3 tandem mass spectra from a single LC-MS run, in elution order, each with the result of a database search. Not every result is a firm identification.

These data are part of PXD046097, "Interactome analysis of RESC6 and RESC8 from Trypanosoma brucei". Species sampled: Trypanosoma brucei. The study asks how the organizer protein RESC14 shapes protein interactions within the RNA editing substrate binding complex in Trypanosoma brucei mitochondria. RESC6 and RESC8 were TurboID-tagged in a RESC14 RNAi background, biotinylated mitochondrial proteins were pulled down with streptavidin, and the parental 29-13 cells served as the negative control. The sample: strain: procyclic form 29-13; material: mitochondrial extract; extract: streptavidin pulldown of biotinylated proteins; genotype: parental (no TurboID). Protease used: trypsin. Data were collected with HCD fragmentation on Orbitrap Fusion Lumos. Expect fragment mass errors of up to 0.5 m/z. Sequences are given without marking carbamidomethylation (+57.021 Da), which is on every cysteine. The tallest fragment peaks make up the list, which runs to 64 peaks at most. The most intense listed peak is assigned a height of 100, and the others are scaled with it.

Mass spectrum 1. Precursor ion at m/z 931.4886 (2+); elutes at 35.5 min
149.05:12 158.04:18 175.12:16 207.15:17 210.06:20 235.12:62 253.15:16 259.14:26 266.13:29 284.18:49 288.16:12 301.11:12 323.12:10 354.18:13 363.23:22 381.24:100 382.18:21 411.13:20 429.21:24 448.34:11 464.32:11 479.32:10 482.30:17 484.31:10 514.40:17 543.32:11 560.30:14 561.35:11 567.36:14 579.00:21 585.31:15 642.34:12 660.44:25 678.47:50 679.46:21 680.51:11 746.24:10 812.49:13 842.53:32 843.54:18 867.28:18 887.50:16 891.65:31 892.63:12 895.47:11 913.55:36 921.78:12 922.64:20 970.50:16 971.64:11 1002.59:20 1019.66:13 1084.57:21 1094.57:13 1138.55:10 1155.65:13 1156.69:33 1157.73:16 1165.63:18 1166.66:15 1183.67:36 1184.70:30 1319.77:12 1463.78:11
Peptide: EEIGLYHQGGVPVTPHK as its M+1 isotope
ID confidence: very high
Other possibilities: n/a
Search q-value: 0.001
Identified fragments:
149.05 12 n/a
158.04 18 n/a
175.12 16 n/a
207.15 17 n/a
210.06 20 n/a
235.12 62 n/a
253.15 16 n/a
259.14 26 b2
266.13 29 y2-H2O
284.18 49 y2
288.16 12 n/a
301.11 12 n/a
323.12 10 n/a
354.18 13 b3-H2O
363.23 22 y3-H2O
381.24 100 y3
382.18 21 y3+i
411.13 20 n/a
429.21 24 b4
448.34 11 n/a
464.32 11 y4-H2O
479.32 10 n/a
482.30 17 y4
484.31 10 n/a
514.40 17 a5 or b9^2
543.32 11 n/a
560.30 14 n/a
561.35 11 n/a
567.36 14 n/a
579.00 21 y11^2
585.31 15 n/a
642.34 12 n/a
660.44 25 y6-H2O or y12^2
678.47 50 y6
679.46 21 y6+i
680.51 11 n/a
746.24 10 n/a
812.49 13 n/a
842.53 32 b7
843.54 18 b7+i
867.28 18 n/a
887.50 16 n/a
891.65 31 y9
892.63 12 y9+i
895.47 11 n/a
913.55 36 n/a
921.78 12 n/a
922.64 20 n/a
970.50 16 b8
971.64 11 b8+i
1002.59 20 y10-NH3
1019.66 13 y10
1084.57 21 b10
1094.57 13 n/a
1138.55 10 n/a
1155.65 13 a11
1156.69 33 y11
1157.73 16 y11+i
1165.63 18 b11-H2O
1166.66 15 b11-H2O+i
1183.67 36 b11
1184.70 30 b11+i
1319.77 12 y12
1463.78 11 b14-NH3

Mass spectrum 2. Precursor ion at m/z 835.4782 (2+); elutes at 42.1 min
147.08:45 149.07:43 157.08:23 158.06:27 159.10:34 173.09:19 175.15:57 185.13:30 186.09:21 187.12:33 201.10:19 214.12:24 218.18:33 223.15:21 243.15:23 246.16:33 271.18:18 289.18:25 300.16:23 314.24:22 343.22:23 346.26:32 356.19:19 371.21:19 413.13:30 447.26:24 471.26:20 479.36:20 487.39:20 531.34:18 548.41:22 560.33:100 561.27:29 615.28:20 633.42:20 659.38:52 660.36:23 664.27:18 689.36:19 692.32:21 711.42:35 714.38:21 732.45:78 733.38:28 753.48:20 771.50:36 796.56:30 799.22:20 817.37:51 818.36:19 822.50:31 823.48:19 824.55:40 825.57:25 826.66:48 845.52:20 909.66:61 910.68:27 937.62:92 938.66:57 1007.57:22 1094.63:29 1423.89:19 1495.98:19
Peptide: GGRAAALNIIPSTTGAAK as its M+1 isotope
ID confidence: very high
Other possibilities: n/a
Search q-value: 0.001
Identified fragments:
147.08 45 y1
149.07 43 n/a
157.08 23 n/a
158.06 27 n/a
159.10 34 n/a
173.09 19 n/a
175.15 57 n/a
185.13 30 n/a
186.09 21 n/a
187.12 33 n/a
201.10 19 y2-NH3
214.12 24 n/a
218.18 33 y2
223.15 21 n/a
243.15 23 a3
246.16 33 n/a
271.18 18 b3
289.18 25 y3
300.16 23 n/a
314.24 22 a4
343.22 23 n/a
346.26 32 y4
356.19 19 n/a
371.21 19 n/a
413.13 30 b5
447.26 24 y5
471.26 20 n/a
479.36 20 n/a
487.39 20 n/a
531.34 18 y6-NH3
548.41 22 y6
560.33 100 n/a
561.27 29 n/a
615.28 20 n/a
633.42 20 n/a
659.38 52 n/a
660.36 23 n/a
664.27 18 n/a
689.36 19 n/a
692.32 21 n/a
711.42 35 b8
714.38 21 y8-H2O
732.45 78 y8
733.38 28 y8+i
753.48 20 n/a
771.50 36 n/a
796.56 30 n/a
799.22 20 n/a
817.37 51 n/a
818.36 19 n/a
822.50 31 n/a
823.48 19 n/a
824.55 40 b9
825.57 25 b9+i
826.66 48 n/a
845.52 20 y9
909.66 61 n/a
910.68 27 n/a
937.62 92 b10
938.66 57 b10+i
1007.57 22 n/a
1094.63 29 n/a
1423.89 19 n/a
1495.98 19 n/a

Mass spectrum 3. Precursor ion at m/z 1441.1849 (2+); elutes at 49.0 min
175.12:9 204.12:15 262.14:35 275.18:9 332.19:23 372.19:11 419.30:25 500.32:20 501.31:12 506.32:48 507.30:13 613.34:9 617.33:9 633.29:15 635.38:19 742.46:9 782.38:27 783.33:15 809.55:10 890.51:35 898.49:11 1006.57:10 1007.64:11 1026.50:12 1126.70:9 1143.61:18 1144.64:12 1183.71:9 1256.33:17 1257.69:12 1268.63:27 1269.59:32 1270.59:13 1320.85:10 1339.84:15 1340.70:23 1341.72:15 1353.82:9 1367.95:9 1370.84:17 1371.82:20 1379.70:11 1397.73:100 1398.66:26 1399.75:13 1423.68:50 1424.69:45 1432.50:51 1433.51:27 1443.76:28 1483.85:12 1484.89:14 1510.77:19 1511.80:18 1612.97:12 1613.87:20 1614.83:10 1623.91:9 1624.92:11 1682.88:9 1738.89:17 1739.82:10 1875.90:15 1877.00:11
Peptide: LEKEIETYHNLLEGGQ[+0.9840]EDFESSGAGK
ID confidence: low
Other possibilities: LEKEIETYHN[+0.9840]LLEGGQEDFESSGAGK [very low]; LEKEIETYHNLLEGGQEDFESSGAGK as its M+1 isotope [very low]
Identified fragments, assuming the first:
175.12 9 n/a
204.12 15 y2
262.14 35 n/a
275.18 9 y3
332.19 23 y4
372.19 11 n/a
419.30 25 y5
500.32 20 b4
501.31 12 n/a
506.32 48 y6
507.30 13 y6+i
613.34 9 b5
617.33 9 y7-H2O
633.29 15 n/a
635.38 19 y7
742.46 9 b6
782.38 27 y8
783.33 15 y8+i
809.55 10 n/a
890.51 35 n/a
898.49 11 n/a
1006.57 10 b8
1007.64 11 n/a
1026.50 12 y10
1126.70 9 b9-NH3
1143.61 18 b9
1144.64 12 b9+i
1183.71 9 n/a
1256.33 17 y23^2
1257.69 12 b10
1268.63 27 n/a
1269.59 32 y13
1270.59 13 y13+i
1320.85 10 n/a
1339.84 15 b24^2
1340.70 23 n/a
1341.72 15 n/a
1353.82 9 b11-NH3
1367.95 9 n/a
1370.84 17 b11
1371.82 20 n/a
1379.70 11 n/a
1397.73 100 n/a
1398.66 26 y14
1399.75 13 y14+i
1423.68 50 n/a
1424.69 45 n/a
1432.50 51 p-H2O^2
1433.51 27 n/a
1443.76 28 n/a
1483.85 12 b12
1484.89 14 n/a
1510.77 19 n/a
1511.80 18 n/a
1612.97 12 b13
1613.87 20 n/a
1614.83 10 n/a
1623.91 9 n/a
1624.92 11 y16
1682.88 9 n/a
1738.89 17 y17
1739.82 10 y17+i
1875.90 15 y18
1877.00 11 y18+i